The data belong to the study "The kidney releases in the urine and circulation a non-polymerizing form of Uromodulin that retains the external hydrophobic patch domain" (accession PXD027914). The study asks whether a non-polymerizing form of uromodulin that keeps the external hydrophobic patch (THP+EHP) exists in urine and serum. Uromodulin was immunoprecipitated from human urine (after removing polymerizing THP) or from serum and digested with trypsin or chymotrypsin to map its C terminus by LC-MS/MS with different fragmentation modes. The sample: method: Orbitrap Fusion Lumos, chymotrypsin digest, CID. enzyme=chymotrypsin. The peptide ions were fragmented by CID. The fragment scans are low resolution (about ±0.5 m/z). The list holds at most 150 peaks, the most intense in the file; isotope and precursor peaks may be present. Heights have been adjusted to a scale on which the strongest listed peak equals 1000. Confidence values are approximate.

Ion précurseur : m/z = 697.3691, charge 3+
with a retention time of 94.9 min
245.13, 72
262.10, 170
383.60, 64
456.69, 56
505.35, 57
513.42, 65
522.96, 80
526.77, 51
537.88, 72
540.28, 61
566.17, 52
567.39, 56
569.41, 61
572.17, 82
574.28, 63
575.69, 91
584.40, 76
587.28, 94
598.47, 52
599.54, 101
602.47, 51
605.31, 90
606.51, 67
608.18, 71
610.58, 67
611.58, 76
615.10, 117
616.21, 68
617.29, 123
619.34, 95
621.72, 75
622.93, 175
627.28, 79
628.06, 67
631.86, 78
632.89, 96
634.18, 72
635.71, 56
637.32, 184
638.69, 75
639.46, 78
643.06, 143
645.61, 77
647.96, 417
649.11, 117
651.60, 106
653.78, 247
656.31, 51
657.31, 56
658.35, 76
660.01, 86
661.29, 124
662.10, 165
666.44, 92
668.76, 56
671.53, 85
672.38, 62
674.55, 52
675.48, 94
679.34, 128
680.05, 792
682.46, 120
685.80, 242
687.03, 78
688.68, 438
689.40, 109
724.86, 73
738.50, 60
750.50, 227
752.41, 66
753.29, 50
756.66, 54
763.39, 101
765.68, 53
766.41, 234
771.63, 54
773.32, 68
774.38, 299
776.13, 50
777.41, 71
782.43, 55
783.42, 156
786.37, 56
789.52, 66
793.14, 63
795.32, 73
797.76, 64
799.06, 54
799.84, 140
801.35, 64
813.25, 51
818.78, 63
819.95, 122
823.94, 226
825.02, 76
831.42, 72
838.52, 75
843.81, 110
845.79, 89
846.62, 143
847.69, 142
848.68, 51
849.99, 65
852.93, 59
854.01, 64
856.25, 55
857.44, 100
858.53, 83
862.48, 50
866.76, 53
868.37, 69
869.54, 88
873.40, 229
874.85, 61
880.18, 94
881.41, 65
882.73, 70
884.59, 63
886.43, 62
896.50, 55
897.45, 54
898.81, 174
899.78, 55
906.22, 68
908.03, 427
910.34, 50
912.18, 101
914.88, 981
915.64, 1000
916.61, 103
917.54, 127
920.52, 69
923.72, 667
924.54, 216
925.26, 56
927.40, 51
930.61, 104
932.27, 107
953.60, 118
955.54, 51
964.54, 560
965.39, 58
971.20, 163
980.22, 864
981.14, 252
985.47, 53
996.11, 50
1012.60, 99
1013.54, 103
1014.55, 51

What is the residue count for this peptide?
Number of residues: 19.

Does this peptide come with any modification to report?
Yes; carbamidomethylation on C2.

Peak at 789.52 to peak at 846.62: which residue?
Gap: 57.10 | Match: glycine (G) | Residue mass: 57.02

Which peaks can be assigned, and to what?
ion	m/z
y7	789.52
y8	846.62
y13++	688.68
y17++	914.88
b2	262.10
b12++	651.60
b17++	923.72
b18++	980.22
b5 or y5	587.28
b11++ or y12++	622.93

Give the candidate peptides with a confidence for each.
TC(cam)PEVKMVGLEGSDKLTIL (confidence 98%)